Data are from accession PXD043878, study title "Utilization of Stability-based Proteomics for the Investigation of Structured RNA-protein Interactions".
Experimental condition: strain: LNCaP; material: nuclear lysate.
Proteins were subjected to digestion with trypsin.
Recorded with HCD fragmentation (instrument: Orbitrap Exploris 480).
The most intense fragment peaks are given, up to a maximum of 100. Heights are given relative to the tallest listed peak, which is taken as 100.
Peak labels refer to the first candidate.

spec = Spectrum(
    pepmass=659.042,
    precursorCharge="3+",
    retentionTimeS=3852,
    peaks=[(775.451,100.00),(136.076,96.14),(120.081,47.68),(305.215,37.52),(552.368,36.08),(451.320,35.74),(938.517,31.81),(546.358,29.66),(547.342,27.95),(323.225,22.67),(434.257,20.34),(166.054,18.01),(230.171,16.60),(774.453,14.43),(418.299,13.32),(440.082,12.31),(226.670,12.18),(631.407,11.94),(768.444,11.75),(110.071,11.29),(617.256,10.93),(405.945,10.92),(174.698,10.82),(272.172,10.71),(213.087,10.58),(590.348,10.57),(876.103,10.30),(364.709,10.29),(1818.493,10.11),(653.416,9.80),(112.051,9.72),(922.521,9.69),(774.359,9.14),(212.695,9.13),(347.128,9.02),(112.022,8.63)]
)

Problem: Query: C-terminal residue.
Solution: Lysine, symbol K.

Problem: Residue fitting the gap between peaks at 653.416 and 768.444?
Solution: The spacing comes out at 115.028. That corresponds to aspartate (D), residue mass 115.027.

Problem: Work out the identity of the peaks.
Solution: b4 775.451; imm Y 136.076; intact tag 305.215; y2 552.368; y1 451.320; b5 938.517; b2 547.342; b1 434.257; y4 768.444; y3 653.416

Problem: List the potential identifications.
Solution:
  (tmtpro)-ELLDYVGLDTTK(tmtpro) 99%

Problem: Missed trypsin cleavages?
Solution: Zero.

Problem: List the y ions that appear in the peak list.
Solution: y1, y2, y3 and y4.